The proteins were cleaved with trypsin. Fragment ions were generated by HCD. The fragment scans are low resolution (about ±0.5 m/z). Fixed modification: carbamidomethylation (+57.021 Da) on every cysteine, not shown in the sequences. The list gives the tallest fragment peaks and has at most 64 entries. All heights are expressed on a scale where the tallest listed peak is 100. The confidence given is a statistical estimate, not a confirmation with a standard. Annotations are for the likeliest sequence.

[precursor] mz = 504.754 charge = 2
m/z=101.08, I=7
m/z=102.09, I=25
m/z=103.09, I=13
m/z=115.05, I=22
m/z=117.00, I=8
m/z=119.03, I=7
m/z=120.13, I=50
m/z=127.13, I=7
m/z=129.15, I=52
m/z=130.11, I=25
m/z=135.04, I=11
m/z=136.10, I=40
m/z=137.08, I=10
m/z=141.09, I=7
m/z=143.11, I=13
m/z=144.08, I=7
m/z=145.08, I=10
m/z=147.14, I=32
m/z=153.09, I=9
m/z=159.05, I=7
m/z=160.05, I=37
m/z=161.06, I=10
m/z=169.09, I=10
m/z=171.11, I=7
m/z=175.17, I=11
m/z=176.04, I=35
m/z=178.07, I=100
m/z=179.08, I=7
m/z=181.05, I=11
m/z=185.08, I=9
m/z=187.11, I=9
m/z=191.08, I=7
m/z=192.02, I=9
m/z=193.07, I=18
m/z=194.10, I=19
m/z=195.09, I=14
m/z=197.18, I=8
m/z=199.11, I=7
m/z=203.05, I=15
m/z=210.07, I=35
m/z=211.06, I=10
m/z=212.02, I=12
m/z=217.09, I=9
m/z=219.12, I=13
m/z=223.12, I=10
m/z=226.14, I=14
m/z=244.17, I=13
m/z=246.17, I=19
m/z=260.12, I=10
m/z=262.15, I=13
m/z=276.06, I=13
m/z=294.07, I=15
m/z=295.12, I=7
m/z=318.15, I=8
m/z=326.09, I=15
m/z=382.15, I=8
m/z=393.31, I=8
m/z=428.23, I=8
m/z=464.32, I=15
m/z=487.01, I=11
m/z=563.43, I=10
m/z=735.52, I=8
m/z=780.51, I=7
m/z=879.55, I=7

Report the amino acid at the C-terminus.
That is lysine (K).

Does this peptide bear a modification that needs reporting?
No, none to report.

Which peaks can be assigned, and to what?
  147.14 y1+
  393.31 y3+
  464.32 y4+
  563.43 y5+
  735.52 y7+
  879.55 y9+
  187.11 b2+
  129.15 y1-H2O+
  169.09 b2-H2O+
  428.23 b5-H2O+
  102.09 a1+
  159.05 a2+
  246.17 y2+ or a3+
  120.13 imm. F

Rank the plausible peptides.
1) EGSGDVAFVK	99%